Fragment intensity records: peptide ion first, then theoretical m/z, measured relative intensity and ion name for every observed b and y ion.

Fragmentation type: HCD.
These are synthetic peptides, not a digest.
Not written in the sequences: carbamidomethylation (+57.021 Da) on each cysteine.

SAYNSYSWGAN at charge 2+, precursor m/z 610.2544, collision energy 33
```
686.278, 30 b6
534.231, 21 y5
523.215, 79 b5
447.199, 98 y4
436.183, 38 b4
322.140, 69 b3
261.119, 115 y3
204.098, 183 y2
159.076, 96 b2
133.061, 1000 y1
```

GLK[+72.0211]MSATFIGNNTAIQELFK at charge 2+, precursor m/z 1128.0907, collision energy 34
```
848.488, 415 y7
796.411, 449 b15++
777.451, 388 y6
664.366, 544 y5
589.301, 449 b5
536.308, 408 y4
407.265, 356 y3
371.229, 1000 b3
294.181, 543 y2
171.113, 375 b2
147.113, 670 y1
```

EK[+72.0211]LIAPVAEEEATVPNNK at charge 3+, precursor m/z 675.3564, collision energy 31
```
1201.570, 18 y11
1152.615, 28 b10
1130.532, 29 y10
1023.572, 147 b9
1001.490, 19 y9
894.529, 120 b8
872.447, 39 y8
825.435, 54 b15++
823.492, 263 b7
791.410, 65 y15++
776.909, 52 b14++
724.424, 97 b6
676.851, 713 b12++
641.332, 32 b11++
627.371, 569 b5
601.288, 8 y11++
576.811, 91 b10++
556.334, 310 b4
512.290, 87 b9++
501.249, 51 y9++
447.768, 305 b8++
443.250, 402 b3
412.250, 150 b7++
362.716, 441 b6++
330.166, 542 b2
261.156, 1000 y2
188.103, 70 y3++
147.113, 349 y1
```

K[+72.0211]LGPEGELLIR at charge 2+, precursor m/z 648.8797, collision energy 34
```
896.472, 190 b8
829.478, 131 y7
783.388, 153 b7
700.435, 118 y6
514.371, 136 y4
401.287, 141 y3
371.229, 1000 b3
288.203, 131 y2
175.119, 945 y1
```

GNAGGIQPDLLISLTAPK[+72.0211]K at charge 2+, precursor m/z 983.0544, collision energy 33
```
1495.873, 109 y13
1367.814, 1000 y12
1270.762, 74 y11
1042.651, 114 y9
929.567, 210 y8
816.483, 337 y7
729.451, 143 y6
616.366, 293 y5
598.294, 92 b7
515.319, 177 y4
470.236, 98 b6
444.282, 895 y3
357.152, 128 b5
347.229, 112 y2
300.130, 153 b4
243.109, 145 b3
172.072, 202 b2
147.113, 232 y1
```

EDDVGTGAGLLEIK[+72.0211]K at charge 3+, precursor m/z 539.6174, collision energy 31
```
1158.673, 31 y11
1028.490, 8 b11
943.582, 9 y8
915.405, 107 b10
872.545, 226 y7
815.524, 125 y6
802.321, 280 b9
745.300, 87 b8
744.401, 14 y14++
735.870, 42 b14++
702.440, 851 y5
674.263, 99 b7
617.241, 17 b6
589.356, 850 y4
551.329, 12 y10++
460.313, 693 y3
459.172, 10 b4
408.265, 20 y6++
360.104, 16 b3
351.723, 61 y5++
347.229, 1000 y2
245.077, 216 b2
147.113, 835 y1
```

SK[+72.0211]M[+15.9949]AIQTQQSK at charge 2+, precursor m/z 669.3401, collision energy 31
```
1050.525, 444 y9
903.489, 584 y8
848.418, 16 b7
832.452, 255 y7
747.371, 29 b6
719.368, 513 y6
625.824, 53 y10++
619.312, 148 b5
596.287, 30 b10++
591.310, 447 y5
525.766, 28 y9++
506.228, 309 b4
490.262, 154 y4
452.248, 69 y8++
435.191, 302 b3
416.730, 26 y7++
362.203, 238 y3
296.158, 17 y5++
288.155, 1000 b2
234.145, 209 y2
147.113, 403 y1
```

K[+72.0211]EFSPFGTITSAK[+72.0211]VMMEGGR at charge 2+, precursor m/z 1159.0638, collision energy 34
```
1987.962, 82 y18
1840.893, 143 y17
1753.861, 836 y16
1656.808, 174 y15
1509.740, 539 y14
1452.719, 237 y13
1351.671, 441 y12
1238.587, 1000 y11
1137.539, 505 y10
1050.507, 317 y9
979.470, 281 y8
966.457, 20 b8
877.434, 37 y16++
865.409, 16 b7
808.388, 24 b6
779.354, 288 y7
680.285, 424 y6
661.319, 26 b5
564.266, 134 b4
549.245, 237 y5
477.234, 600 b3
418.204, 176 y4
330.166, 926 b2
289.162, 437 y3
232.140, 45 y2
175.119, 138 y1
```

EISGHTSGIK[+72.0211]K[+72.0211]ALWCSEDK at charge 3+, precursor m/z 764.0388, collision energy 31
```
1466.785, 10 b13
1282.664, 54 b11
1082.548, 695 b10
1008.445, 49 y8
906.951, 27 b15++
882.432, 907 b9
826.936, 15 b14++
789.895, 34 y12++
769.348, 146 b8
761.385, 10 y11++
704.842, 1000 y10++
677.354, 226 b12++
641.836, 298 b11++
625.294, 96 b6
541.777, 79 b10++
524.246, 73 b5
478.214, 595 y4
391.182, 118 y3
387.187, 40 b4
262.140, 189 y2
196.095, 6 y3++
147.113, 240 y1
```

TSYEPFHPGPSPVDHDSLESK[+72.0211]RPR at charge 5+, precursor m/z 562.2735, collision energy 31
```
1297.585, 3 b12
1296.666, 13 y10
1159.607, 12 y9
973.490, 802 y17++
924.964, 197 y16++
896.453, 184 y15++
878.414, 25 b23+++
873.758, 12 y22+++
862.373, 26 b7
847.926, 88 y14++
844.464, 6 y6
819.403, 139 y21+++
804.410, 464 y13++
776.389, 558 y20+++
755.884, 142 y12++
744.038, 33 y19+++
725.314, 9 b6
706.350, 431 y11++
698.313, 6 b19+++
695.015, 120 y18+++
649.329, 989 y17+++
648.836, 423 y10++
628.389, 22 y4
616.978, 163 y16+++
597.971, 120 y15+++
580.307, 162 y9++
565.620, 67 y14+++
536.609, 306 y13+++
522.793, 379 y8++
481.193, 24 b4
480.217, 58 b8++
479.277, 54 y7++
471.236, 169 y11+++
432.893, 159 y10+++
428.273, 23 y3
358.214, 183 y5++
314.698, 27 y4++
272.172, 99 y2
239.145, 9 y5+++
214.640, 16 y3++
189.087, 1000 b2
175.119, 172 y1
```

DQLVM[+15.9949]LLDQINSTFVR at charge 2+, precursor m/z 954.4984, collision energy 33
```
1551.820, 46 y13
1452.752, 154 y12
1305.716, 360 y11
1192.632, 454 y10
1079.548, 562 y9
964.521, 327 y8
836.462, 148 y7
723.378, 276 y6
716.365, 51 b6
609.336, 109 y5
603.281, 103 b5
522.303, 70 y4
456.245, 163 b4
421.256, 108 y3
357.177, 606 b3
274.187, 69 y2
244.093, 1000 b2
175.119, 281 y1
```

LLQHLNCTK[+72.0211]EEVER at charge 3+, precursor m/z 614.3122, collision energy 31
```
962.479, 279 y7
861.431, 558 y6
719.420, 174 b6
661.315, 1000 y5
618.780, 12 y9++
605.377, 138 b5
532.273, 385 y4
492.293, 80 b4
481.743, 4 y7++
403.230, 168 y3
360.214, 19 b6++
355.234, 21 b3
304.162, 189 y2
246.650, 8 b4++
227.175, 92 b2
175.119, 448 y1
```

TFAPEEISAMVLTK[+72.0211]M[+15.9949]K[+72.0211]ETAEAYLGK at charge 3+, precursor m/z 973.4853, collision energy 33
```
1629.804, 207 y13
1328.640, 409 y11
1289.645, 102 b12
1181.605, 613 y10
1176.561, 144 b11
1077.492, 174 b10
981.489, 340 y9
969.484, 98 b16++
946.452, 113 b9
852.446, 544 y8
764.882, 139 y12++
751.398, 278 y7
680.361, 307 y6
675.298, 117 b6
664.824, 104 y11++
551.319, 434 y5
480.282, 506 y4
320.160, 187 b3
317.218, 660 y3
276.163, 141 y5++
249.123, 1000 b2
204.134, 886 y2
147.113, 285 y1
```

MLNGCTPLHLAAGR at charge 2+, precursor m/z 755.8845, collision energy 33
```
1379.721, 26 y13
1266.637, 342 y12
1152.594, 307 y11
1137.554, 32 b10
1095.573, 148 y10
1024.470, 62 b9
935.542, 308 y9
834.494, 1000 y8
737.442, 69 y7
690.364, 78 y13++
633.822, 192 y12++
624.358, 295 y6
576.801, 60 y11++
487.299, 240 y5
468.275, 52 y9++
417.751, 95 y8++
416.196, 78 b4
374.215, 293 y4
369.224, 29 y7++
359.175, 70 b3
303.178, 140 y3
245.132, 187 b2
232.140, 68 y2
175.119, 202 y1
```